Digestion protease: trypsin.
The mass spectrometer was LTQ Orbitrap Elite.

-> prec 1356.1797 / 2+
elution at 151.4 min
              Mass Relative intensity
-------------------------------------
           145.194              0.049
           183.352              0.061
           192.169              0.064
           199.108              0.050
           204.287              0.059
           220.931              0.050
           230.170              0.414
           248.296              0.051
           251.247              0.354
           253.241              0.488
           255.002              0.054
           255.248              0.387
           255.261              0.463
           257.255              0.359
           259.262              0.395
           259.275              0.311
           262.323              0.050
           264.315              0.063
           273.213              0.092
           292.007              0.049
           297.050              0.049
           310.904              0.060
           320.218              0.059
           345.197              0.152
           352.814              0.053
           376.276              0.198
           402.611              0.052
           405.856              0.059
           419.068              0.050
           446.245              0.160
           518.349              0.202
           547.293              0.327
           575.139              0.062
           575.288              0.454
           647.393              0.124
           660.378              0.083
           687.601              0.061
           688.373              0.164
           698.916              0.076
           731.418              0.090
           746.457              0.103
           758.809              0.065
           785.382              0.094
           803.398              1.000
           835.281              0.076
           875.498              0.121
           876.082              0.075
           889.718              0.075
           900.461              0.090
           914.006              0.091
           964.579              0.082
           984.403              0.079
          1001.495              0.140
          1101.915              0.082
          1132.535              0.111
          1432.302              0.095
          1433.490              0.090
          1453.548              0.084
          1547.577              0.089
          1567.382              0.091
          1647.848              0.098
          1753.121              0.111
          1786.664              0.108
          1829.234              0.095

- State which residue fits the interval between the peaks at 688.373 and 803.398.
  The gap comes to 115.025. The residue that fits is aspartate (D), residue mass 115.027.

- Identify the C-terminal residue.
  It is lysine (K).

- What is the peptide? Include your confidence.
  (+229.16)-DTELDPTMLAGYNADEVEAAK(+229.16), 99%

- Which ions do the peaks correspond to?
  230.170 cleaved tag, 345.197 b(1), 376.276 y(1), 446.245 b(2), 518.349 y(3), 547.293 a(3), 575.288 b(3), 647.393 y(4), 660.378 a(4), 688.373 b(4), 746.457 y(5), 785.382 b(5)-H2O, 803.398 b(5), 875.498 y(6), 900.461 b(6), 1001.495 b(7), 1132.535 b(8)

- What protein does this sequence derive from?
  Uncharacterized protein (MGAL_10B045582, A0A8B6F658), residues 73 to 93.